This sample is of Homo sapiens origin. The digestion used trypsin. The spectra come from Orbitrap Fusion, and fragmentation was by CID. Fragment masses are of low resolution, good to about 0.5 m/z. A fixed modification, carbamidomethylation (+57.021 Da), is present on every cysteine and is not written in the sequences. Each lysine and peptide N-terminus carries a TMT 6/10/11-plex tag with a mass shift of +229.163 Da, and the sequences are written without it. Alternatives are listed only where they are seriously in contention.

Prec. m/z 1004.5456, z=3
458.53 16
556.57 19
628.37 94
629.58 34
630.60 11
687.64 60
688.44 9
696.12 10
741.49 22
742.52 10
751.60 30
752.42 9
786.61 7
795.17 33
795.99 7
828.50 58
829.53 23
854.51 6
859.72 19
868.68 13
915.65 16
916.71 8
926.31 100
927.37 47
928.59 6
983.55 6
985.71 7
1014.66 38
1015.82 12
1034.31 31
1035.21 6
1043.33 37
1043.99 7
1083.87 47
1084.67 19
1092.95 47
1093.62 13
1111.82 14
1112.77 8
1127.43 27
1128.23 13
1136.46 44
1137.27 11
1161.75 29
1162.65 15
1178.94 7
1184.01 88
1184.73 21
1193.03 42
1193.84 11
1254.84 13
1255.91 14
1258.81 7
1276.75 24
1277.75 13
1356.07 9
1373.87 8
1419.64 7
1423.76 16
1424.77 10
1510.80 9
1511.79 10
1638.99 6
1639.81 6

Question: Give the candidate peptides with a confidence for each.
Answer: KTLNPVFDQSFDFSVSLPEVQR
Certainty: 0.99
Not ruled out: -

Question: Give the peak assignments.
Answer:
628.37  y5
741.49  y6
828.50  y7
1014.66  y9
1161.75  y10
1276.75  y11
1423.76  y12
1510.80  y13
1638.99  y14
915.65  b4
458.53  b4++
1111.82  b6
556.57  b6++
1258.81  b7
1373.87  b8
687.64  b8++
751.60  b9++
795.17  b10++
926.31  b12++
1043.33  b14++
1092.95  b15++
1136.46  b16++
1193.03  b17++
1419.64  b21++
859.72  b11-H2O++
1034.31  b14-H2O++
868.68  b11++ or y15-H2O++
1083.87  b15-H2O++ or a6
742.52  y6 13C
829.53  y7 13C
916.71  b4 13C
1015.82  y9 13C
1112.77  b6 13C
1277.75  y11 13C
1424.77  y12 13C
1511.79  y13 13C
1639.81  y14 13C

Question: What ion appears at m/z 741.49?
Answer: m/z 741.49 is due to y6, that is, the last 6 residues (LPEVQR), charge 1+.

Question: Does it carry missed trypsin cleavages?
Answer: 1 left uncut: after K1.

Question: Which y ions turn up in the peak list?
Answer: y5, y6, y7, y9, y10, y11, y12, y13 and y14.